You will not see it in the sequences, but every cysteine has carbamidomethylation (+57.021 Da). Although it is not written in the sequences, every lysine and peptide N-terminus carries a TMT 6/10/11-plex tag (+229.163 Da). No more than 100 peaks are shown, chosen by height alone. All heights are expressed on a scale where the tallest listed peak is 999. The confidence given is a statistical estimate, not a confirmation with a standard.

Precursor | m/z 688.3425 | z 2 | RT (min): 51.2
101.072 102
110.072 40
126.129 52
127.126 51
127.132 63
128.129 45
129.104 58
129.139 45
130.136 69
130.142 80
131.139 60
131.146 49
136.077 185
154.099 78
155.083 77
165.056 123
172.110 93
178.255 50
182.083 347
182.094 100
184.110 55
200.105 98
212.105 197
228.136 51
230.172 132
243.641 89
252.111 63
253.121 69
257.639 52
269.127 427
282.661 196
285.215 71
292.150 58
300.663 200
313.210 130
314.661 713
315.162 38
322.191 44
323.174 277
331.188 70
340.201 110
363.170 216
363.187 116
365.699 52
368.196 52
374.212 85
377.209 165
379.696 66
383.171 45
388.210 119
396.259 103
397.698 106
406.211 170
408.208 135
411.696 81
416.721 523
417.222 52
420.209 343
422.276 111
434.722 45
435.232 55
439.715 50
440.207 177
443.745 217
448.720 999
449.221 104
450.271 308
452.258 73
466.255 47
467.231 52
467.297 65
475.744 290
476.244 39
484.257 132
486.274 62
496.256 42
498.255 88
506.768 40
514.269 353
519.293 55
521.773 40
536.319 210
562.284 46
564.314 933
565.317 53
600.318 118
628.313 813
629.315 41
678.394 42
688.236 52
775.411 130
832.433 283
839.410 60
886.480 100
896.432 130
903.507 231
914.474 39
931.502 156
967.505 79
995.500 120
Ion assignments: y1 182.083, y2 253.121, b1 377.209, b2 514.269, b3 628.313, b5 839.410, b5++ 420.209, b6 896.432, b6++ 448.720, b7 995.500, b7++ 498.255, b8++ 562.284, y3-H2O 363.170, b2-CH4SO 450.271, b2-H2O 496.256, b3-CH4SO 564.314, b5-CH4SO 775.411, b5-NH3++ 411.696, b6-CH4SO 832.433, b6-H2O++ 439.715, b6-NH3++ 440.207, b7-CH4SO 931.502, a2 486.274, a3 600.318, a7 967.505, int(PNG) 269.127, int(PNGV) 368.196, int(NPNG) 383.171, immonium Q 101.072, immonium H 110.072, immonium Y 136.077, tag ion 230.172, tag reporter 126.129, tag reporter 127.126, tag reporter 127.132, tag reporter 128.129, tag reporter 129.139, tag reporter 130.136, tag reporter 130.142, tag reporter 131.139, tag reporter 131.146, b6++ 13C 449.221, b3-CH4SO 13C 565.317, b3 13C 629.315
What it could be: {"M(ox)HNPNGVQAY": 0.99}
Mods: oxidation on M1
Chemical formula: C56[13C]4H91N16[15N]O18S
Calculated monoisotopic mass: 1374.6553 Da
Share of listed intensity explained: 55%
Backbone bonds with an ion: 8 of 9
Protein's organism: Desulfitobacterium hafniense
Cleavage: one end was not made by the enzyme
Order not fixed by the main ion series: P4-N5

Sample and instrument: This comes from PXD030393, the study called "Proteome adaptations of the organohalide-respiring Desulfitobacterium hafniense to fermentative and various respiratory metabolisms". Taxon: Desulfitobacterium hafniense DCB-2. Sample conditions: strain: DCB-2; material: cells; extract: OFF-Gel peptide fraction; fraction: 09. Enzymatic digestion was performed using trypsin. How were the spectra acquired? On Orbitrap Fusion Lumos, using HCD.